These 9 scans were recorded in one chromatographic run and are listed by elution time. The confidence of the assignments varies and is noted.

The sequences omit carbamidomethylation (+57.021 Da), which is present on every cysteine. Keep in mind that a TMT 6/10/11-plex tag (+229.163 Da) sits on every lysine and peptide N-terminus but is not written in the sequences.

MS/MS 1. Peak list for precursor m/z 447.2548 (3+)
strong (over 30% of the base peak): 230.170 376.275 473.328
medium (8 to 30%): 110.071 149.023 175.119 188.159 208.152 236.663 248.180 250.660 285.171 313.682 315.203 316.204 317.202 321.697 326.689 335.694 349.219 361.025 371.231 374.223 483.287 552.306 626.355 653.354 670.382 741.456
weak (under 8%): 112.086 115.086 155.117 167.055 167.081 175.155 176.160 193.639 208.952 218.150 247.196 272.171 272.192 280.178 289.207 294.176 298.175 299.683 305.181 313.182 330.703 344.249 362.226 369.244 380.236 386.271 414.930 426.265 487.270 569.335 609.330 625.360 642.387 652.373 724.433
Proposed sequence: RGGS(ph)TVPK (strong, 85%); or RGGST(ph)VPK (very weak, 15%)
Modified residues: phosphorylation on S4 | Theoretical neutral mass: 1338.7426 Da | Neutral mass: 1338.743 Da
Fragment matches for the first candidate: {"immonium R-NH3": 112.086, "b1++": 193.639, "whole tag": 230.170, "b3++": 250.660, "b4-H3PO4++": 285.171, "internal TVP": 298.175, "b5-H3PO4++": 335.694, "y1": 376.275, "b1": 386.271, "b2-NH3": 426.265, "y2": 473.328, "b3-NH3": 483.287, "b4-H3PO4": 569.335, "b5-H3PO4": 670.382}

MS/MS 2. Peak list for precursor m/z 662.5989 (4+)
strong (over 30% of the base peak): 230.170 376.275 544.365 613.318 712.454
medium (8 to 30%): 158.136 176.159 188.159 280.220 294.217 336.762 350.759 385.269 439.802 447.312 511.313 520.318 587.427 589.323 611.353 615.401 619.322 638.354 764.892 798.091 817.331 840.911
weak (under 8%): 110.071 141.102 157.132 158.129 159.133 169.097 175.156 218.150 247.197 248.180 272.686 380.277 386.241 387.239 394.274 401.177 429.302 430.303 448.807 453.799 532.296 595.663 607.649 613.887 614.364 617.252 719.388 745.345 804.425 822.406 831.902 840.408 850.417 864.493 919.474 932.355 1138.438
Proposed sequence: KLS(ph)HDAESEREDPAPAK (very strong, 99%)
Modified residues: phosphorylation on S3 | Theoretical neutral mass: 2646.3623 Da | Neutral mass: 2646.366 Da
Fragment matches: {"immonium H": 110.071, "internal PA-CO": 141.102, "internal PA": 169.097, "whole tag": 230.170, "y3++": 272.686, "b1++": 294.217, "b2++": 350.759, "y1": 376.275, "b3-H3PO4++": 385.269, "internal RED": 401.177, "y2-H2O": 429.302, "y2": 447.312, "b4-H3PO4++": 453.799, "b5-H3PO4++": 511.313, "y3": 544.365, "b1": 587.427, "b7-H3PO4++": 611.353, "y4": 615.401, "y5": 712.454, "b9-H3PO4++": 719.388, "y12++": 764.892, "y13++": 822.406, "b12-H3PO4++": 919.474}

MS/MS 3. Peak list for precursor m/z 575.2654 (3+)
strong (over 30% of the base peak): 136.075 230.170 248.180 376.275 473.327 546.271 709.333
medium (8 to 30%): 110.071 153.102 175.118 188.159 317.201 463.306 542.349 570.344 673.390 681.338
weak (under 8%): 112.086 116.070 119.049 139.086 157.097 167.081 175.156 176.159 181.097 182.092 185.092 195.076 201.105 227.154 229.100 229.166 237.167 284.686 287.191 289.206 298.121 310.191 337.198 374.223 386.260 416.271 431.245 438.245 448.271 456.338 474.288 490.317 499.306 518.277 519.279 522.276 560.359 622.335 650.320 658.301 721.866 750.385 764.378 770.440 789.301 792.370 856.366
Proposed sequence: GSGDYM(ox)PMS(ph)PK (very strong, 99%)
Modified residues: oxidation on M6 and phosphorylation on S9 | Theoretical neutral mass: 1722.7764 Da | Neutral mass: 1722.774 Da
Fragment matches: {"immonium Y": 136.075, "internal PM-CO": 201.105, "internal PM": 229.100, "whole tag": 230.170, "y2++": 237.167, "b1": 287.191, "y4-H3PO4++": 337.198, "b2": 374.223, "y1": 376.275, "b3": 431.245, "y2": 473.327, "a4": 518.277, "y3-H3PO4": 542.349, "b4": 546.271, "y4-H3PO4": 673.390, "a5": 681.338, "b5": 709.333, "y5-H3PO4": 770.440, "b6-CH4SO": 792.370, "b6": 856.366}

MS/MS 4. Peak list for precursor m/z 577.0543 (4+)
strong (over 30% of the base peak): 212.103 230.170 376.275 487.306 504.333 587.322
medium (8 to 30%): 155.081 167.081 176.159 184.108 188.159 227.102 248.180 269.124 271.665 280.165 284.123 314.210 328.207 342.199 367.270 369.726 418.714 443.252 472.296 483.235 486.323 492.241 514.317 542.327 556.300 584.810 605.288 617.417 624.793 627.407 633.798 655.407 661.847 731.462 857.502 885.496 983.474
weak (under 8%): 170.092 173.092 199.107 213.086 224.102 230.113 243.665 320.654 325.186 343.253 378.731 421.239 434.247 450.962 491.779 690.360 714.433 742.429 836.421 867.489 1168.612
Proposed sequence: RSS(ph)ITEPEGPGGPNIQK (weak, 60%); or RS(ph)SITEPEGPGGPNIQK (very weak, 35%)
Neutral mass: 2304.188 Da
Fragment matches for the first candidate: {"internal GP": 155.081, "internal PN-CO": 184.108, "internal EP-CO": 199.107, "internal PN": 212.103, "internal EP": 227.102, "whole tag": 230.170, "internal GPN": 269.124, "b3-H3PO4++": 271.665, "internal PEG": 284.123, "b3++": 320.654, "internal PNI": 325.186, "b4-H3PO4++": 328.207, "y1": 376.275, "b5-H3PO4++": 378.731, "b5-H2O++": 418.714, "b6-H3PO4++": 443.252, "b6-H2O++": 483.235, "y2-H2O": 486.323, "y2-NH3": 487.306, "b7-H3PO4++": 491.779, "b6++": 492.241, "y2": 504.333, "b3-H3PO4": 542.327, "b8-H3PO4++": 556.300, "b9-H3PO4++": 584.810, "b8++": 605.288, "y3": 617.417, "b9-H2O++": 624.793, "b9++": 633.798, "b4-H3PO4": 655.407, "b11-H3PO4++": 661.847, "b12-H3PO4++": 690.360, "y4-NH3": 714.433, "y4": 731.462, "b5-H2O": 836.421, "b6-H3PO4": 885.496, "b6": 983.474, "b9-H3PO4": 1168.612}

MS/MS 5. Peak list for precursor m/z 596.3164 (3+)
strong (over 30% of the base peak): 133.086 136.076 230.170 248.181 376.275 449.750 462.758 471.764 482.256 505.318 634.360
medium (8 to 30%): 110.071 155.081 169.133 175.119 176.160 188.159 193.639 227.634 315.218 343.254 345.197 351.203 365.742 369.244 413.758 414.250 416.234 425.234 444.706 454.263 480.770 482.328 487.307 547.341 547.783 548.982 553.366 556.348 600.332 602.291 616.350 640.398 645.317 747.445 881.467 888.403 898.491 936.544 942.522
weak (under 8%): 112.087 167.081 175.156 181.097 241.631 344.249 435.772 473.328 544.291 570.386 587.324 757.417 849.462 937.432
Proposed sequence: RLASTS(ph)DIEEK (weak, 45%); or RLAST(ph)SDIEEK (very weak, 30%); or RLAS(ph)TSDIEEK (very weak, 20%)
Neutral mass: 1785.927 Da
Fragment matches for the first candidate: {"immonium R-NH3": 112.087, "b1++": 193.639, "whole tag": 230.170, "y1": 376.275, "b6-H3PO4++": 414.250, "b7-H3PO4++": 471.764, "b2-NH3": 482.328, "y2-H2O": 487.307, "y2": 505.318, "b3-NH3": 553.366, "y3-H2O": 616.350, "y3": 634.360, "b4-NH3": 640.398, "y4": 747.445, "b7-H3PO4": 942.522}

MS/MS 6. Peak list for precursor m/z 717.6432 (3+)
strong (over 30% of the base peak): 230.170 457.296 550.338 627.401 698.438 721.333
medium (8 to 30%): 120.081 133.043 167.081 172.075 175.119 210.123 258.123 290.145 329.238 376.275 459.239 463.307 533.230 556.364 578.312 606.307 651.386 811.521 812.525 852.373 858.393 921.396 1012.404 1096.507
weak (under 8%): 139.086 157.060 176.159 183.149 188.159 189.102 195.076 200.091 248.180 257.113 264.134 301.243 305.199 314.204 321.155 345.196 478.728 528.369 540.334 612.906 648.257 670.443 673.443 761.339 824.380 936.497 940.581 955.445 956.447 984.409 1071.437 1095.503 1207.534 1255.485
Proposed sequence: DNFDMCSS(ph)SFTSSK (weak, 40%); or DNFDMCS(ph)SSFTSSK (very weak, 30%); or DNFDMCSSS(ph)FTSSK (very weak, 25%)
Neutral mass: 2149.908 Da
Fragment matches for the first candidate: {"immonium F": 120.081, "immonium C(cam)": 133.043, "whole tag": 230.170, "b1": 345.196, "y1": 376.275, "b2": 459.239, "y2": 463.307, "y3": 550.338, "a3": 578.312, "b3": 606.307, "y4": 651.386, "b4": 721.333, "a5": 824.380, "b5": 852.373, "a6": 984.409, "b6": 1012.404, "b9-H3PO4": 1255.485}

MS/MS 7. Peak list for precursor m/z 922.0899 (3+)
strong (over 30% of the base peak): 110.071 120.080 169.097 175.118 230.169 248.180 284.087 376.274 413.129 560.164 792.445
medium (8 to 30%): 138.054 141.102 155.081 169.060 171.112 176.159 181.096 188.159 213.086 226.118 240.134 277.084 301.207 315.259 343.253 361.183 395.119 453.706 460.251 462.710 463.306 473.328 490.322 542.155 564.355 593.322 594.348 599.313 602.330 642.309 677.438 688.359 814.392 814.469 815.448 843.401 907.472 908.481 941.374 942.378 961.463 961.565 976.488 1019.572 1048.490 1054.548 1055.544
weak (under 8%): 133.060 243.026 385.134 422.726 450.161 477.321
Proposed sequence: RSQSSS(ph)LLDMGNMSASDLDVADR (very weak, 35%); or RSQSS(ph)SLLDMGNMSASDLDVADR (very weak, 25%); or RSQS(ph)SSLLDMGNMSASDLDVADR (very weak, 20%); or RS(ph)QSSSLLDMGNMSASDLDVADR (very weak, 10%)
Neutral mass: 2763.248 Da
Fragment matches for the first candidate: {"y1": 175.118, "y3++": 181.096, "whole tag": 230.169, "y3": 361.183, "b6-H3PO4++": 422.726, "y4": 460.251, "b6-H2O++": 462.710, "b9-H3PO4++": 593.322, "b9++": 642.309, "y6": 688.359, "y9": 961.463, "y10": 1048.490}

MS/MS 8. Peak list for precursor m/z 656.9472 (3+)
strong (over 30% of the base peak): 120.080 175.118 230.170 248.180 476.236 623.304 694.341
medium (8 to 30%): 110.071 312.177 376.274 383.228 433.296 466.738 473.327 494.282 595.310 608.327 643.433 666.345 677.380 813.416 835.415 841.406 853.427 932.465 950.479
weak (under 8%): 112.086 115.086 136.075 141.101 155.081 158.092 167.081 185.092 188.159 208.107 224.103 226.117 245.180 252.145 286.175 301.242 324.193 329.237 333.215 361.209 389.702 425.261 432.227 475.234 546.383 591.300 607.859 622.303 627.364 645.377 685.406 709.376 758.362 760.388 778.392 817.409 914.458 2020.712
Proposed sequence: MDFAFPGS(ph)TNS(ph)LHR (strong, 95%)
Modified residues: phosphorylation on S8 and phosphorylation on S11 | Theoretical neutral mass: 1967.8205 Da | Neutral mass: 1967.820 Da
Fragment matches: {"immonium H": 110.071, "immonium R-NH3": 112.086, "immonium F": 120.080, "internal PG": 155.081, "y1-NH3": 158.092, "y1": 175.118, "whole tag": 230.170, "y2": 312.177, "a1": 333.215, "b1": 361.209, "y3": 425.261, "b2": 476.236, "y4-H3PO4": 494.282, "a3": 595.310, "y5-H3PO4": 608.327, "b3": 623.304, "a4": 666.345, "b4": 694.341, "y6-H3PO4": 709.376, "a5": 813.416, "b5": 841.406}

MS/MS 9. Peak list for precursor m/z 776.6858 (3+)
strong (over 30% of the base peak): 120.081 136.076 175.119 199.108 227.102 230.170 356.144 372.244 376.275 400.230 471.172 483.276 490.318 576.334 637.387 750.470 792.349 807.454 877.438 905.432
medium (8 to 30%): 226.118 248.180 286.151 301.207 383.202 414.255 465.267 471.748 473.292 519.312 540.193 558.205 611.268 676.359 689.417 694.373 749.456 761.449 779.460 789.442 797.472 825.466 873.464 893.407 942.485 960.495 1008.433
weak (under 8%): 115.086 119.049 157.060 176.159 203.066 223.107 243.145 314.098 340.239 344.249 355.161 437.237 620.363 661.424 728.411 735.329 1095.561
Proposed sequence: AAFGIS(ph)DSYVDGSSFDPQR (strong, 85%); or AAFGISDSY(ph)VDGSSFDPQR (very weak, 10%)
Modified residues: phosphorylation on S6 | Theoretical neutral mass: 2327.0310 Da | Neutral mass: 2327.036 Da
Fragment matches for the first candidate: {"immonium F": 120.081, "immonium Y": 136.076, "y1": 175.119, "whole tag": 230.170, "y2-NH3": 286.151, "b1": 301.207, "a2": 344.249, "b2": 372.244, "y3-NH3": 383.202, "y3": 400.230, "b3": 519.312, "b4": 576.334, "a5": 661.424, "b5": 689.417, "b7-H3PO4": 873.464, "y8": 893.407, "b8-H3PO4": 960.495, "y9": 1008.433}

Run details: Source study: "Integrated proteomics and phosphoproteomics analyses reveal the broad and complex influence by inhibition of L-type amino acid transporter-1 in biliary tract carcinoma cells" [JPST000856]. The sample derives from Homo sapiens. Experimental condition: strain: KKU-213; material: biliary tract cancer cells; extract: IMAC phosphopeptide enrichment. The peptides result from digestion with trypsin. Recorded on Q Exactive.